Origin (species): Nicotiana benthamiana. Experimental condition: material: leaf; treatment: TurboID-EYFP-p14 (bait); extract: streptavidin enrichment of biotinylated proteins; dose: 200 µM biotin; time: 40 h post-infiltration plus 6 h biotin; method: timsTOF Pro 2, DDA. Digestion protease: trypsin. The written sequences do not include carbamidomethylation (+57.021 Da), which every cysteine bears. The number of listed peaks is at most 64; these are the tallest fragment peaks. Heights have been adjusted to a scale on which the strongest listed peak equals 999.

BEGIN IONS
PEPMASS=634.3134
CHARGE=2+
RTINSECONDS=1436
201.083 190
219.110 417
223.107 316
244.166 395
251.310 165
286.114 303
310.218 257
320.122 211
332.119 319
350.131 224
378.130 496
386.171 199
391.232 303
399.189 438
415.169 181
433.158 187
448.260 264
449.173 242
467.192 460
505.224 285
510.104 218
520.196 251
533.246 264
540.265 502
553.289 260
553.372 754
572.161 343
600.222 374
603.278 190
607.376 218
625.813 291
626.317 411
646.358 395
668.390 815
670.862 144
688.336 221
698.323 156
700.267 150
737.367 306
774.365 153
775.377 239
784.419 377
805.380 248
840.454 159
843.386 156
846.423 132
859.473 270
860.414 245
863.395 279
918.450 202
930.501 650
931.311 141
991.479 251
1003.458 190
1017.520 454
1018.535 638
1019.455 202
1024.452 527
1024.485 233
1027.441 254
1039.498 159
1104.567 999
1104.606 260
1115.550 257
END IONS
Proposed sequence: YSSFDDPVIPK
How sure: 99%
Runners-up: none close
Modified residues: none
Formula: C59H86N12O19
Calculated mass: 1266.6132 Da
Precursor mass error: -0.8 ppm
Explained intensity: 37%
Backbone bonds with an ion: 6 of 10
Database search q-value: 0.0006
Observed mass: 1266.612 Da
Order not shown by the fragments: F4-D5, P7-I9, P10-K11
Ion assignments: 223.107 a2; 244.166 y2; 320.122 b3-18; 350.131 internal SFD; 378.130 internal FDD; 467.192 b4-18; 553.372 y5; 600.222 b5; 625.813 p-17^2; 626.317 p-17^2 13C; 668.390 y6; 930.501 y8; 1017.520 y9; 1024.452 b9; 1104.567 y10